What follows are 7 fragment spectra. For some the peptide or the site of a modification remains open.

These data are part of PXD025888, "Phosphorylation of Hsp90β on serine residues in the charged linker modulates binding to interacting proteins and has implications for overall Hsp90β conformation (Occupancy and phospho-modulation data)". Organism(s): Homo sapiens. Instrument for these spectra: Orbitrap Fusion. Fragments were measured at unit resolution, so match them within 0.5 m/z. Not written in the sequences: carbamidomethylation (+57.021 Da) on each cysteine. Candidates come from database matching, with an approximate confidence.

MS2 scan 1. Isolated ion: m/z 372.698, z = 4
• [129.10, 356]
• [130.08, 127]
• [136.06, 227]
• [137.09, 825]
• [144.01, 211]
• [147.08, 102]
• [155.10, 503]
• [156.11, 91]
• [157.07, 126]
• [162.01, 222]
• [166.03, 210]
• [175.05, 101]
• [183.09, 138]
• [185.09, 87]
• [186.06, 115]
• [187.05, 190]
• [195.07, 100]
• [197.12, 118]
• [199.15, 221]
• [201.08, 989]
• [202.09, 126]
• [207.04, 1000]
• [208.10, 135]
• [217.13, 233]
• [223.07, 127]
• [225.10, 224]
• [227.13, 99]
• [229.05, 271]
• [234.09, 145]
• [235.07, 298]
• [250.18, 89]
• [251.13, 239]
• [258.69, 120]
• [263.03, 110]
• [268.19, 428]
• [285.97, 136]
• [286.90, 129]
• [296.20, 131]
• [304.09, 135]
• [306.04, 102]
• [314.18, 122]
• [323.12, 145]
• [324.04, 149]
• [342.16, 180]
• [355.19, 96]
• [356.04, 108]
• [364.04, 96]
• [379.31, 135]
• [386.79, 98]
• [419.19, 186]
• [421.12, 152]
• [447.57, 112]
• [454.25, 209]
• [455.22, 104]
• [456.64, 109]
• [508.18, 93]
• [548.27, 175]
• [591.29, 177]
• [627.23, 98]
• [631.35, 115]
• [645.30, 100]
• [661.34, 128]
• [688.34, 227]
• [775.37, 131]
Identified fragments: y(1) +K(+8) 155.10; y(2) +L 268.19; y(4) +GE 454.25; y(5) +H 591.29; y(6) +P 688.34; y(7) +S 775.37; y(8)(2+) +H 456.64; y(11)(2+) +DLI 627.23; b(2) +SF 235.07; y(1)-H2O 137.09; y(2)-H2O 250.18; y(2)-NH3 251.13; a(2) 207.04
Call: SFDLIHSPHGELK(+8)
How sure: near certain, 99%
Protein match: WD repeat-containing protein 3 (WDR3, Q9UNX4)

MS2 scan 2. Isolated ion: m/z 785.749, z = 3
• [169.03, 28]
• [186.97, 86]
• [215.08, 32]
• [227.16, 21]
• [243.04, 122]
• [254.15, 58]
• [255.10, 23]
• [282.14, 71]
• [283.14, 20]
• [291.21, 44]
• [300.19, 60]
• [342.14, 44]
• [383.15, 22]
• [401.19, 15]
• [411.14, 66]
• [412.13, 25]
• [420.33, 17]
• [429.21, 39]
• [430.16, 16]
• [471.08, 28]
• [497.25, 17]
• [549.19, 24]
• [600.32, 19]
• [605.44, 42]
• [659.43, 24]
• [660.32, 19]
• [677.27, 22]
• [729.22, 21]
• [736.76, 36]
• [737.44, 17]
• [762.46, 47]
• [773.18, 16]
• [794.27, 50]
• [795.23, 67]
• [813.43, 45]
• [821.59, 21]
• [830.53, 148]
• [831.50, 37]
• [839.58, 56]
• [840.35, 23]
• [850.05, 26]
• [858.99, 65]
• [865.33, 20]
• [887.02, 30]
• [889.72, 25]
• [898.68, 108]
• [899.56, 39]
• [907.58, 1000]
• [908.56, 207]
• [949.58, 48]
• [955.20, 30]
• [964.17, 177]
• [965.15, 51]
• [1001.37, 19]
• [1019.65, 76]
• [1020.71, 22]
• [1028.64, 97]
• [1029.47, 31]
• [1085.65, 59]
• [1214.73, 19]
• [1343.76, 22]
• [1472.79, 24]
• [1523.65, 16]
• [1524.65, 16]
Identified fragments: y(2) +K(+8)K(+8) 291.21; y(3) +E 420.33; y(4) +E 549.19; y(5) +Q 677.27; y(6) +K(+8) 813.43; y(7) +K(+8) 949.58; y(8) +K(+8) 1085.65; y(9) +E 1214.73; y(10) +E 1343.76; y(11) +E 1472.79; y(13)(2+) +ED 858.99; y(14)(2+) +P 907.58; y(15)(2+) +L 964.17; y(16)(2+) +E 1028.64; b(2) +EG 186.97; b(3) +L 300.19; b(4) +E 429.21; y(13)-H2O(2+) 850.05; y(14)-H2O(2+) 898.68; y(16)-H2O(2+) 1019.65; b(2)-H2O 169.03; b(3)-H2O 282.14; b(4)-H2O 411.14; b(8)-H2O 865.33; b(4)-H2O M+1 412.13; b(4) M+1 430.16
Call: EGLELPEDEEEK(+8)K(+8)K(+8)QEEK(+8)K(+8)
How sure: near certain, 99%

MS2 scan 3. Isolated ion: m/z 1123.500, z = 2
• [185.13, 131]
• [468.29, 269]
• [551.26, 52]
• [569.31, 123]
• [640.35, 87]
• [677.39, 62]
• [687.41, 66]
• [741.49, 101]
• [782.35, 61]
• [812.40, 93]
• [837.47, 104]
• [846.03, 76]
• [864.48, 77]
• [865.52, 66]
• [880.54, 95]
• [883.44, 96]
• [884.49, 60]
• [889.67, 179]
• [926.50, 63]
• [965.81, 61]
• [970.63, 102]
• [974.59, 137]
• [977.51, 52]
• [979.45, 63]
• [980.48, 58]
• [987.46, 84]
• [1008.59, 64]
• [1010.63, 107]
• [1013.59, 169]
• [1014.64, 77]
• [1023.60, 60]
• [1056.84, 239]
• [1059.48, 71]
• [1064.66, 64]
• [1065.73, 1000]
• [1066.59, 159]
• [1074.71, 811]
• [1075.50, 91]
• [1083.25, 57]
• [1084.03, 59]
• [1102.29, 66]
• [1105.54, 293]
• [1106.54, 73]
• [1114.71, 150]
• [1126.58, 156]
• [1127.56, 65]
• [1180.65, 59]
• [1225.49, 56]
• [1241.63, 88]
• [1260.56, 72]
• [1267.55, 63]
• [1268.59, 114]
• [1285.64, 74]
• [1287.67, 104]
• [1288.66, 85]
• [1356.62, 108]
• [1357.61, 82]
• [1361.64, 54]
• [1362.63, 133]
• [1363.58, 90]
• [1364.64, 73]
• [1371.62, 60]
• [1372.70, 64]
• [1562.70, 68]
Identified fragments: y(1) +R(+10) 185.13; y(4) +PSV 468.29; y(5) +T 569.31; y(6) +A 640.35; y(7) +T 741.49; y(8) +A 812.40; y(9) +N 926.50; y(10) +S 1013.59; y(11) +L 1126.58; y(12) +D 1241.63; y(13) +D 1356.62; y(19)(2+) 1023.60; y(5)-H2O 551.26; y(15)-H3PO4 1562.70; y(16)-H3PO4(2+) 846.03; y(19)-H3PO4(2+) 974.59; b(9)-H2O 987.46; b(10)-H2O 1102.29; a(9) 977.51; parent-H3PO4(2+) 1074.71; parent-H2O(2+) 1114.71; y(10) M+1 1014.64; y(11) M+1 1127.56; y(13) M+1 1357.61
Call: EAGLSQS(ph)HDDLSNATATPSVR(+10)
How sure: very likely, 90%
Other candidates: EAGLS(ph)QSHDDLSNATATPSVR(+10) (long shot, 10%)
Protein match: Phospholipid transfer protein C2CD2L (C2CD2L, O14523)

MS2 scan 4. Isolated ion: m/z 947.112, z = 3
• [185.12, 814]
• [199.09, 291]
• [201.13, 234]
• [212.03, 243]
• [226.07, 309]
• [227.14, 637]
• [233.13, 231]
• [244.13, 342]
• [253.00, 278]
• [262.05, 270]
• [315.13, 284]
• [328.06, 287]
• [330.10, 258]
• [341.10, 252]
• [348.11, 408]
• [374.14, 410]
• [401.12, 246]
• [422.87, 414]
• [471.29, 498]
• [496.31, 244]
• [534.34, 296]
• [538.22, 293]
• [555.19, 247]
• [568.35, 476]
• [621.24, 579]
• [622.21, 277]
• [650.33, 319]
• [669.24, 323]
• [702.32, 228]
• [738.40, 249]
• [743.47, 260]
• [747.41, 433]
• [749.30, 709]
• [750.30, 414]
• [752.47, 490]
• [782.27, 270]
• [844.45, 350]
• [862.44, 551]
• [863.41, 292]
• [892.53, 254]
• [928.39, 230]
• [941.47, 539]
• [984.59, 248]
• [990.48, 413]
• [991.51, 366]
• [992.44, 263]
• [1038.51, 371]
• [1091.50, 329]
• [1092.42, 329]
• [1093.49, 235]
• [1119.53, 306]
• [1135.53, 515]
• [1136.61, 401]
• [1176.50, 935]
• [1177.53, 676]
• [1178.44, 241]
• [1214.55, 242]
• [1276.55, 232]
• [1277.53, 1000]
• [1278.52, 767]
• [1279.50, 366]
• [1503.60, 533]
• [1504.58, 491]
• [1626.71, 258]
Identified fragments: no ion series assigned
Call: unassigned

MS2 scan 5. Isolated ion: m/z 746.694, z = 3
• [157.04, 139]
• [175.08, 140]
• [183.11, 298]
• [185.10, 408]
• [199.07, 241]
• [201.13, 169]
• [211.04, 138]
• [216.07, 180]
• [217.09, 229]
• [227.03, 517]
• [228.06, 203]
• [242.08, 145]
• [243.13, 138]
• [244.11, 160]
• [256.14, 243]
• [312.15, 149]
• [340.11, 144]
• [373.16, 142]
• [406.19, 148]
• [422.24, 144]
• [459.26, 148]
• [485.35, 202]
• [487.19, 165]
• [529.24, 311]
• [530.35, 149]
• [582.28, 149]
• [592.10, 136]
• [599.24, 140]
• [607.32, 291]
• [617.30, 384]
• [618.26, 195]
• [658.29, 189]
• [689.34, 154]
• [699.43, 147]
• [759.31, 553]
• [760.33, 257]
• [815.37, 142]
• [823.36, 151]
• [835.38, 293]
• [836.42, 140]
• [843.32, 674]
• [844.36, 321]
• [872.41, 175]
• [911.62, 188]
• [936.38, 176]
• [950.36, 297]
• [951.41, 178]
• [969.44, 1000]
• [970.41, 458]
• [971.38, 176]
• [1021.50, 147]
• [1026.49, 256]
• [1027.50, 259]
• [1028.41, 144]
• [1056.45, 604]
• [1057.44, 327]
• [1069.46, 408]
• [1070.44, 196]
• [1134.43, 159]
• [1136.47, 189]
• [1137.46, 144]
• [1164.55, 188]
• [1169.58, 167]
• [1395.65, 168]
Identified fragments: y(1) +R(+10) 185.10; y(2) +A 256.14; y(5) +GSE 529.24; y(6) +E 658.29; y(7) +T 759.31; y(8) +I 872.41; y(9) +P 969.44; y(10) +S 1056.45; y(11) +L 1169.58; y(13) +PE 1395.65; b(4)(2+) 175.08; b(5) +G 406.19; b(8) +PGG 617.30; b(10) +PE 843.32; b(10)(2+) 422.24; b(12) +PE 1069.46; b(13)(2+) +L 592.10; b(22)(2+) 1027.50; y(13)-H2O(2+) 689.34; y(19)-H2O(2+) 936.38; b(8)-H2O 599.24; b(13)-H2O 1164.55; a(10) 815.37; y(5) M+1 530.35; b(8) M+1 618.26; y(7) M+1 760.33; b(10) M+1 844.36; y(9) M+1 970.41; y(10) M+1 1057.44; b(12) M+1 1070.44
Call: HGGPGPGGPEPELSPITEGSEAR(+10)
How sure: near certain, 99%
Protein match: RelA-associated inhibitor (PPP1R13L, Q8WUF5)

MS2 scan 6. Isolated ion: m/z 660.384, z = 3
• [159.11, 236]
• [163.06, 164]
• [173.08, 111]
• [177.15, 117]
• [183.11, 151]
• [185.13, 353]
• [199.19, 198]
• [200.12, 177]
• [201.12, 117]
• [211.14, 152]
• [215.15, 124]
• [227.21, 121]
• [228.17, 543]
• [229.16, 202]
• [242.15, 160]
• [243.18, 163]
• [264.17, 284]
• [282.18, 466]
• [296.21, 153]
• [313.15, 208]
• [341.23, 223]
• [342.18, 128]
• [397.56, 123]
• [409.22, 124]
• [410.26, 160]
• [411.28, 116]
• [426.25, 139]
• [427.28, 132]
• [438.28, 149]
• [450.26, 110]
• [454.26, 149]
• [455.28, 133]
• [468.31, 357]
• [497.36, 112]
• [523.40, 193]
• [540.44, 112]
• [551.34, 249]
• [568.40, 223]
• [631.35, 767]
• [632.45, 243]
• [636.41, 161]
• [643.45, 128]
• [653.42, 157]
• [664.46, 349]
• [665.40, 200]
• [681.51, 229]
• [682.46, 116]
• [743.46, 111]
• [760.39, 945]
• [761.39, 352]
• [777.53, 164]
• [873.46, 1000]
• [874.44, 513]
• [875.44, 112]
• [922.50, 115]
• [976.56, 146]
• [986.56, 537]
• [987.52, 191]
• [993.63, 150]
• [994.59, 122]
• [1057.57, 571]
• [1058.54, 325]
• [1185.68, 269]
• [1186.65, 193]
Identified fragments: y(1) +R(+10) 185.13; y(2) +P 282.18; y(3) +W 468.31; y(4) +Y 631.35; y(5) +E 760.39; y(6) +L 873.46; y(7) +L 986.56; y(8) +A 1057.57; y(9) +Q 1185.68; b(2) +LN 228.17; b(3) +L 341.23; b(6) +GGL 568.40; b(7) +L 681.51; b(9) +LQ 922.50; b(10) +A 993.63; b(10)(2+) 497.36; y(2)-H2O 264.17; y(3)-H2O 450.26; b(2)-NH3 211.14; b(5)-NH3 438.28; b(6)-NH3 551.34; b(7)-NH3 664.46; a(3) 313.15; a(7) 653.42; immonium W 159.11; y(4) M+1 632.45; b(7)-NH3 M+1 665.40; b(7) M+1 682.46; y(5) M+1 761.39; y(6) M+1 874.44; y(7) M+1 987.52; y(8) M+1 1058.54; y(9) M+1 1186.65
Call: LNLGGLLLQALLEYWPR(+10)
How sure: near certain, 99%
Protein match: WD repeat-containing protein 48 (WDR48, Q8TAF3)

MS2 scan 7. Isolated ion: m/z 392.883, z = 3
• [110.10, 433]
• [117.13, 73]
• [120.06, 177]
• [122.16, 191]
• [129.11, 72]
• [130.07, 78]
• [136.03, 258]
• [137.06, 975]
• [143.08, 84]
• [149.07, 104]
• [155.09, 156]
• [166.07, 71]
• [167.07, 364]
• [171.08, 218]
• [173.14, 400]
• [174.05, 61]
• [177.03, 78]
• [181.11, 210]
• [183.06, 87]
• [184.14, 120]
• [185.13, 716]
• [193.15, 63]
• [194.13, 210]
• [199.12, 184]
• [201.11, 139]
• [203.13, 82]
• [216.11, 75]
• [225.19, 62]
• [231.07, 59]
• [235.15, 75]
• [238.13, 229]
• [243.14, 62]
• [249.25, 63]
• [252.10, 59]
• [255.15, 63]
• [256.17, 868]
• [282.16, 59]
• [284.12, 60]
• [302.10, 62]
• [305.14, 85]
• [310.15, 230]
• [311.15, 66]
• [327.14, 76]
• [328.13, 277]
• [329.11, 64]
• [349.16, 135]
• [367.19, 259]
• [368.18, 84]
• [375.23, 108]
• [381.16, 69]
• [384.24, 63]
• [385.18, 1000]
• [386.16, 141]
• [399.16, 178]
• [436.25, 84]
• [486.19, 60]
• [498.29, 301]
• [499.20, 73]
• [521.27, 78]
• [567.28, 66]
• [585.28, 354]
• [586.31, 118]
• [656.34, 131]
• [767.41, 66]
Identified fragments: y(1) +R(+10) 185.13; y(2) +A 256.17; y(3) +E 385.18; y(3)(2+) 193.15; y(4) +I 498.29; y(5) +S 585.28; y(6) +A 656.34; b(2) +GK(+8) 194.13; b(5) +PTE 521.27; y(1)-H2O 167.07; y(2)-H2O 238.13; y(3)-H2O 367.19; y(5)-H2O 567.28; y(7)-H2O 767.41; b(4)-NH3 375.23; a(2) 166.07; y(3) M+1 386.16; y(4) M+1 499.20; y(5) M+1 586.31
Call: GK(+8)PTEASIEAR(+10)
How sure: near certain, 99%
Protein match: Protein SDA1 homolog (SDAD1, Q9NVU7)